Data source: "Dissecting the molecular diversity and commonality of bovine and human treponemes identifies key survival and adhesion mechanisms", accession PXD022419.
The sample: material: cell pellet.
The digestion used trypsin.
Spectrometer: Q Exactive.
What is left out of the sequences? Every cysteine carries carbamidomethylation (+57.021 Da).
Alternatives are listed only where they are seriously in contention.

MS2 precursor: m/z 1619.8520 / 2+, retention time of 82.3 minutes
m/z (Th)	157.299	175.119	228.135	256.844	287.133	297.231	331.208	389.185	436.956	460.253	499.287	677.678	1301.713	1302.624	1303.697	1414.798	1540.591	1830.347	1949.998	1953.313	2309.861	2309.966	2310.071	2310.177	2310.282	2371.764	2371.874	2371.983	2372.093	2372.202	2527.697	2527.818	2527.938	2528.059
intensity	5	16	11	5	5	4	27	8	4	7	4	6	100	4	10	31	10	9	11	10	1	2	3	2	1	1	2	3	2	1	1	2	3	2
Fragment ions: 175.119 = y1 +R, 331.208 = y3 +GV, 460.253 = y4 +E, 1301.713 = y11, 1414.798 = y12 +L, 228.135 = b3 +GAV, 499.287 = b6 +VTA, 287.133 = int. TAN
Putative peptide: GAVVTANIYNTADNSSFVLPYQLLNIEGVR, tentative, 60% or anything else, tentative, 40%
Precursor neutral mass: 3237.689 Da